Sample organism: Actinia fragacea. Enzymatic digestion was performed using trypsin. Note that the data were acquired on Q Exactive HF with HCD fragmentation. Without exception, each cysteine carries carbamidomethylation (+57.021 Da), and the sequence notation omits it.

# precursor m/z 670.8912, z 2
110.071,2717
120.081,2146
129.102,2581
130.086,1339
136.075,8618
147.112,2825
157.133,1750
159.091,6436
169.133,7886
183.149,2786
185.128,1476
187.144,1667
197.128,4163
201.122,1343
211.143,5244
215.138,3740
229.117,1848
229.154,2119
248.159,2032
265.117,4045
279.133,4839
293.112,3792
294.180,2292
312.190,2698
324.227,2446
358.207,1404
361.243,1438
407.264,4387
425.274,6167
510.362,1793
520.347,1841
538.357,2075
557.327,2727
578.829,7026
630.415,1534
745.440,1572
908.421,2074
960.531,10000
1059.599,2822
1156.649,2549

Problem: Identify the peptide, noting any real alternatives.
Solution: IAPVSQDLGVLTK
Estimated confidence: high, 99%

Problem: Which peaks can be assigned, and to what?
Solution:
m/z 129.102: y1-H2O+
m/z 130.086: y1-NH3+
m/z 147.112: y1+
m/z 157.133: a2+
m/z 185.128: b2+
m/z 248.159: y2+
m/z 361.243: y3+
m/z 578.829: y11++
m/z 630.415: y6+
m/z 745.440: y7+
m/z 960.531: y9+
m/z 1059.599: y10+
m/z 1156.649: y11+